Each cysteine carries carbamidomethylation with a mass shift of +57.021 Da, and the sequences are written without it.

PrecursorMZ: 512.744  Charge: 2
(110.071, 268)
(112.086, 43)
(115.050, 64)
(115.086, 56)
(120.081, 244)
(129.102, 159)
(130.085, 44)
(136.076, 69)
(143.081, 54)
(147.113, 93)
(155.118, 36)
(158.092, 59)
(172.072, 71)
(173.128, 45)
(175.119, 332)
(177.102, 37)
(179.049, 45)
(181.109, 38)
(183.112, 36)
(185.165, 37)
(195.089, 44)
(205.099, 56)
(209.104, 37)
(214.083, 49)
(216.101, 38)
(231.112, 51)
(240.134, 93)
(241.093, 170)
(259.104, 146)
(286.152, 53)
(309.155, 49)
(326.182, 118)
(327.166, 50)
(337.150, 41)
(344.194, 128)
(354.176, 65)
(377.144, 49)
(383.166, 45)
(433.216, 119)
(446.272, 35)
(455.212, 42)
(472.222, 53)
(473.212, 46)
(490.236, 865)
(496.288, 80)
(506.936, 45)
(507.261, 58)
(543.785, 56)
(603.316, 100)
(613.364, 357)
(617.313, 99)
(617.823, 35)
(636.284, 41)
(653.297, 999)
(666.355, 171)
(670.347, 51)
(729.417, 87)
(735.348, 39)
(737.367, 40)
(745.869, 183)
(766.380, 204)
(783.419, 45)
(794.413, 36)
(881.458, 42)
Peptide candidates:
1) GGGSLYGGGGSR 99%
Mods: none | Molecular formula: C41H65N15O16 | Monoisotopic mass: 1023.4734 Da | Bonds covered: 7 of 11 | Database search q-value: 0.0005 | Organism: Bos taurus | Specificity: one end was not made by the enzyme | Residues whose order the peaks leave open: G8-S11
Annotation: 175.119 y1, 433.216 y5, 490.236 y6, 653.297 y7, 766.380 y8, 115.050 b2, 172.072 b3, 259.104 b4, 158.092 y1-NH3, 472.222 y6-H2O, 473.212 y6-NH3, 636.284 y7-NH3, 241.093 b4-H2O, 354.176 b5-H2O, 112.086 immonium R-NH3, 136.076 immonium Y

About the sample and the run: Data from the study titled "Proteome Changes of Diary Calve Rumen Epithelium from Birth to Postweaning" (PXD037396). The sample under study is from Bos taurus. Recorded for this sample: strain: Holstein; material: rumen epithelium. Digestion enzyme: trypsin. The spectra come from Q Exactive HF, and fragmentation was by HCD.